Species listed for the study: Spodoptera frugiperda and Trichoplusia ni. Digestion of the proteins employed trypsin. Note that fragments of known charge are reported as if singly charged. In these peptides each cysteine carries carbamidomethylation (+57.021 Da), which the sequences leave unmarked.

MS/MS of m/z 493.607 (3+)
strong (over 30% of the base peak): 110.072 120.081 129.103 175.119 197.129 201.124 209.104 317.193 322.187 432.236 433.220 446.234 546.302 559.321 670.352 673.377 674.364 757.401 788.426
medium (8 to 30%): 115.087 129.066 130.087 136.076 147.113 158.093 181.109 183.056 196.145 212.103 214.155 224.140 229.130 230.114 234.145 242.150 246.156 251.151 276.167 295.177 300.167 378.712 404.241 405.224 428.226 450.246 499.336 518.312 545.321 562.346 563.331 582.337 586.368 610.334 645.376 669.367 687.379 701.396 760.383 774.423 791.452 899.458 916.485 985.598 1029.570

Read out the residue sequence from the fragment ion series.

A neutral mass of 1477.799 Da follows from the precursor at m/z 493.607 with charge 3+.

y ladder as read from the C-terminus, with water plus a proton (19.018) as the base:
y1 175.119: +156.101 = R
y2 246.156: +71.037 = A
y3 317.193: +71.037 = A
y4 446.234: +129.041 = E
y5 559.321: +113.087 = L/I
y6 687.379: +128.058 = Q
y7 788.426: +101.047 = T
y8 916.485: +128.059 = Q
y9 1029.570: +113.085 = L/I
From the final y ion to the whole peptide (MH+): 449.24 = a gap, not read here

b-ion series, N-terminus onward, starting at 1.007 (a proton):
b2 242.150: +241.143 = a gap that may be L/I + Q (this step gives no order)
b4 450.246: +208.096 = a gap that may be A + H (this step gives no order)
b5 563.331: +113.085 = L/I

That gives [241.143 Da][208.096 Da]LQTQLEAAR; these steps do not settle the rest. I and L are not distinguished.

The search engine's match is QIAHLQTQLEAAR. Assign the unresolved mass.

The gap of 241.143 is QI, calculated 241.143.
The gap of 208.096 is AH, calculated 208.096.
Peptide mass: 1477.800 Da (calculated).

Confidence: 99%
Fragment annotation:
mz,ion
110.072,immonium H
158.093,y1-NH3
175.119,y1
181.109,internal-AH-CO
209.104,internal-AH
212.103,internal-QT-H2O
214.155,a2
224.140,b2-H2O
229.130,y2-NH3
230.114,internal-QT
242.150,b2
246.156,y2
251.151,internal-HL
295.177,b3-H2O
300.167,y3-NH3
317.193,y3
322.187,internal-IAH
428.226,y4-H2O
432.236,b4-H2O
433.220,b4-NH3
446.234,y4
450.246,b4
545.321,b5-H2O
546.302,b5-NH3
559.321,y5
563.331,b5
610.334,y11-H2O^2+
669.367,y6-H2O
670.352,y6-NH3
673.377,b6-H2O
674.364,b6-NH3
687.379,y6
774.423,b7-H2O
788.426,y7
899.458,y8-NH3
916.485,y8
1029.570,y9